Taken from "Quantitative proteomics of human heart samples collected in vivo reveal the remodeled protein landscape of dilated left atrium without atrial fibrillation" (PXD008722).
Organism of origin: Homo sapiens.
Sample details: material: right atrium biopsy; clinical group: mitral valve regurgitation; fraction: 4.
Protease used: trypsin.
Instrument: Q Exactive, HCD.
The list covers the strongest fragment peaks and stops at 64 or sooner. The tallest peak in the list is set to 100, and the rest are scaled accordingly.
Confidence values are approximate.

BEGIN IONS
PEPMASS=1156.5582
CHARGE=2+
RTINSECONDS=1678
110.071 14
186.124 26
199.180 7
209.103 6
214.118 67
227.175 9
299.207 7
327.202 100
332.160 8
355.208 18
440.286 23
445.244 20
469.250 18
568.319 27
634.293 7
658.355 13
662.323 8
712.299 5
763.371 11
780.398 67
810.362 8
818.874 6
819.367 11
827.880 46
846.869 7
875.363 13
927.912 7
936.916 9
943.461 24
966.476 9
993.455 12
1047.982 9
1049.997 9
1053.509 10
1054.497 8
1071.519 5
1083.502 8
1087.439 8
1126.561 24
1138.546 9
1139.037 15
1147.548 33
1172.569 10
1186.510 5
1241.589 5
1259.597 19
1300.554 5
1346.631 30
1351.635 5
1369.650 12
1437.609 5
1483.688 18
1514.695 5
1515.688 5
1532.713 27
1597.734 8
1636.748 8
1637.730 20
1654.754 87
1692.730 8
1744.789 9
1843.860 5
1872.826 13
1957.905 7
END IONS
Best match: NVIIW(diox)GNHSSTQYPDVNHAK
Probability correct: 0.90
Molecular formula: C101H150N30O33; Theoretical neutral mass: 2311.0982 Da; Mass error: +1.6 ppm; Backbone bonds with an ion: 17 of 19; Protein: Malate dehydrogenase, cytoplasmic (MDH1, P40925); Taxon: Homo sapiens; Residues whose order the peaks leave open: N1-V2, P14-D15
Ion assignments: b3 (327.20); y15 (1654.75); b2 (214.12); y7 (780.40); y15²⁺ (827.88); precursor-H2O²⁺ (1147.55); y12 (1346.63); y5 (568.32); b13 (1532.71); a2 (186.12); y8 (943.46); b4 (440.29); y15-NH3 (1637.73); int. IIW(diox) (445.24); y11 (1259.60); y13 (1483.69); y3 (355.21); y4 (469.25); imm H (110.07); y16 (1872.83); b5 (658.36); b12 (1369.65); y17²⁺ (993.46); y15-NH3²⁺ (819.37); y7-NH3 (763.37); y10 (1172.57); b9 (1053.51); b18²⁺ (1047.98); int. II (227.18); b8 (966.48); y18²⁺ (1050.00); b15 (1744.79); y16²⁺ (936.92); int. IW(diox) (332.16); y15-H2O (1636.75); y9-NH3 (1054.50); b19²⁺ (1083.50); y14 (1597.73); int. PDVNHA (634.29); y16-H2O²⁺ (927.91); b17 (1957.91); int. II-CO (199.18); a3 (299.21); y15-H2O²⁺ (818.87); int. HA (209.10); b11 (1241.59); b13-NH3 (1515.69); b13-H2O (1514.70); b12-H2O (1351.64); y9 (1071.52); b16 (1843.86)